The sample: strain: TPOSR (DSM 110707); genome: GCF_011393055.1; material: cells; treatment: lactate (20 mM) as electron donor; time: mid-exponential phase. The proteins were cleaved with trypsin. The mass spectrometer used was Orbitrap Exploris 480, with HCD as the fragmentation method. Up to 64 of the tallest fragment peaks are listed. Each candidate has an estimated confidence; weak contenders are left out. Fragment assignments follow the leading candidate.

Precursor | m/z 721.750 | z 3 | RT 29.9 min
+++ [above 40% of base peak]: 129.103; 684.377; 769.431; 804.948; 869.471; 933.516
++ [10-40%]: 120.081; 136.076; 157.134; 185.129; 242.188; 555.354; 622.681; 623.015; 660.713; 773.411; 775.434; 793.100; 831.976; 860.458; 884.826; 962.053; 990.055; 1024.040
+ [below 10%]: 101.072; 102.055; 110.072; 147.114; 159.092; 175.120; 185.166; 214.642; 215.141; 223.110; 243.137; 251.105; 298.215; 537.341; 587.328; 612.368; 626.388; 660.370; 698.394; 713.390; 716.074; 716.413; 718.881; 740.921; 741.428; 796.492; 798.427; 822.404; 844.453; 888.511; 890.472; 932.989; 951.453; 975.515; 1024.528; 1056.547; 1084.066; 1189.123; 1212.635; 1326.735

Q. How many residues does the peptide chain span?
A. Length: 21 residues.

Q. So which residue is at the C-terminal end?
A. Arginine, R.

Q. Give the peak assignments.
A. {"175.120": "y1 +R", "844.453": "y8", "684.377": "y13(2+)", "740.921": "y14(2+) +I", "769.431": "y15(2+) +G", "804.948": "y16(2+) +A", "869.471": "y17(2+) +E", "933.516": "y18(2+) +K", "622.681": "y18(3+)", "990.055": "y19(2+) +L", "185.129": "b2 +AL", "298.215": "b3 +L", "555.354": "b5 +KE", "626.388": "b6 +A", "796.492": "b8 +GI", "888.511": "b18(2+)", "243.137": "y4-17(2+)", "860.458": "y17-18(2+)", "537.341": "b5-18", "716.413": "b14-17(2+)", "157.134": "a2", "716.074": "precursor-17(3+)", "242.188": "internal LK", "102.055": "Imm-E", "623.015": "y18(3+) 13C", "741.428": "y14(2+) 13C"}

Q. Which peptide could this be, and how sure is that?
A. ALLKEAGIPILAEEVGGNRGR
Match probability: 0.99